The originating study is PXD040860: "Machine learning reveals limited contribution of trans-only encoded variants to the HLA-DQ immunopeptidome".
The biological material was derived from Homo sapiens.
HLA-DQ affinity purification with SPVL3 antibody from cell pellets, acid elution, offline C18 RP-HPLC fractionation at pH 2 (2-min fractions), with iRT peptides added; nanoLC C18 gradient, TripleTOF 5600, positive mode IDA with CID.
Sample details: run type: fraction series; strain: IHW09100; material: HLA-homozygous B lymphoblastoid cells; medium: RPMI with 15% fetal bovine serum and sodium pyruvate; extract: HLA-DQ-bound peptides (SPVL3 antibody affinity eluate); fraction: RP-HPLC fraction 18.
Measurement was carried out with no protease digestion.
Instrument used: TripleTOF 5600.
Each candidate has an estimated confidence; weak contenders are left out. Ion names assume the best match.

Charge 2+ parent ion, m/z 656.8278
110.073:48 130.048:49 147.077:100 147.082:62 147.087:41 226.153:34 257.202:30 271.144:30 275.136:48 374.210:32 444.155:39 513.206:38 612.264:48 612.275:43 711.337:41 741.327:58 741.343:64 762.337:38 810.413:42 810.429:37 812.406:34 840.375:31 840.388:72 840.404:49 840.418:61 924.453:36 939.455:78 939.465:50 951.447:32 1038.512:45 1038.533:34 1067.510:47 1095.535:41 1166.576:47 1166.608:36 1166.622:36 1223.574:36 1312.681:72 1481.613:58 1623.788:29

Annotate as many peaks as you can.
147.08 = y1 +Q, 275.14 = y3 +GA, 374.21 = y4 +V, 741.33 = b6, 840.39 = b7 +V, 939.46 = b8 +V, 1038.53 = b9 +V, 1095.54 = b10 +G, 1166.58 = b11 +A, 130.05 = y1-NH3, 1067.51 = y10-NH3, 110.07 = immonium H

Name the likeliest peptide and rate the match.
#1 VEPDHYVVVGAQ	very strong, 99%

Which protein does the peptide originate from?
Transferrin receptor protein 1 (TFRC, P02786), residues 397 to 408.

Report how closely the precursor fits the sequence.
Referenced to the computed m/z of 656.8302, the error is -3.7 ppm.

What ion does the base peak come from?
Peak m/z 147.077 -> y1: the last residue (Q), charge 1+.

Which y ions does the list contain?
y1, y3 and y4.